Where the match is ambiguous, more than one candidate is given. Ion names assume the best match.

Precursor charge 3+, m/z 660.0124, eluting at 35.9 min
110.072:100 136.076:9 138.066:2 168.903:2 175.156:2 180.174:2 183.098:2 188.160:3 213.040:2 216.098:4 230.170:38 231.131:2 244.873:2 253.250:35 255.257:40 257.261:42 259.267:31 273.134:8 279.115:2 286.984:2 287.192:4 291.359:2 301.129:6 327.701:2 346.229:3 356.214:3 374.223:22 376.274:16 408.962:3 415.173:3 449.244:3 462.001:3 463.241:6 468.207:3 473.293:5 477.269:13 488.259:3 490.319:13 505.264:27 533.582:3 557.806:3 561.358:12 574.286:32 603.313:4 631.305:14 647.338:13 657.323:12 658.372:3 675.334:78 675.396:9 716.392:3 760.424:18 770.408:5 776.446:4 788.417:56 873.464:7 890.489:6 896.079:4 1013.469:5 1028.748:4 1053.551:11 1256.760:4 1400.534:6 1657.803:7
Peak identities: 376.274: y1 | 490.319: y2 | 561.358: y3 | 675.396: y4 | 776.446: y5 | 890.489: y6 | 1053.551: y7 | 287.192: b1 | 374.223: b2 | 505.264: b3 | 574.286: b4 | 675.334: b5 | 788.417: b6 | 463.241: b7++ | 473.293: y2-NH3 | 658.372: y4-NH3 | 873.464: y6-NH3 | 356.214: b2-H2O | 657.323: b5-H2O | 770.408: b6-H2O | 346.229: a2 | 477.269: a3 | 647.338: a5 | 760.424: a6 | 216.098: NT internal | 273.134: HY-CO internal | 301.129: HY internal | 415.173: HYN internal | 110.072: immonium H | 136.076: immonium Y | 230.170: whole tag
Candidates, best first:
- (tmt)-GSMS(-h2o)TIHYNTNANK(tmt)	75%
- (tmt)-GSMST(-h2o)IHYNTNANK(tmt)	15%
The peaks do not settle the modification site.
Species: Pisum sativum
Measured neutral mass: 1977.015 Da

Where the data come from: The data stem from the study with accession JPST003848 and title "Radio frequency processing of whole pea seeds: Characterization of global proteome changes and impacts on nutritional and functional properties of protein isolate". Sample species: Lathyrus oleraceus subsp. oleraceus. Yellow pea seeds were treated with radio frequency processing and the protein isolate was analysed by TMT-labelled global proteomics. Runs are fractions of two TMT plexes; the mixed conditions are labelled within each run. Digestion was done with trypsin. Which instrument? Q Exactive.